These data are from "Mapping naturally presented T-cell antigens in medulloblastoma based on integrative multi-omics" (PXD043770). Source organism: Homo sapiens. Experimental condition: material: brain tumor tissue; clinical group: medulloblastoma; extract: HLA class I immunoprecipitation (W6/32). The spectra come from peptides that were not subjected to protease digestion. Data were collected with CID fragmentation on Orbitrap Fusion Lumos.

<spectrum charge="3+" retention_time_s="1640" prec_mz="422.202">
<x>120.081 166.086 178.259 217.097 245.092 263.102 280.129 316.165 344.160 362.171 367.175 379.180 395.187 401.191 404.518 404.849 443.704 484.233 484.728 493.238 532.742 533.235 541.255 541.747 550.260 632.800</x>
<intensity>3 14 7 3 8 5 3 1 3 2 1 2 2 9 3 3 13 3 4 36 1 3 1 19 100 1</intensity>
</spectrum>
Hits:
1. DRNKDQEVNF (good, 90%)
Modifications: none; Share of listed intensity explained: 83%; Protein's organism: Homo sapiens; Stretches of unproven order: D1-Q6
Peaks accounted for: 166.086 -> y1; 280.129 -> y2; 379.180 -> b6++; 443.704 -> b7++; 493.238 -> b8++; 550.260 -> b9++; 263.102 -> y2-NH3; 362.171 -> y3-NH3; 484.233 -> b8-H2O++; 484.728 -> b8-NH3++; 541.255 -> b9-H2O++; 541.747 -> b9-NH3++; 632.800 -> precursor++; 120.081 -> imm(F)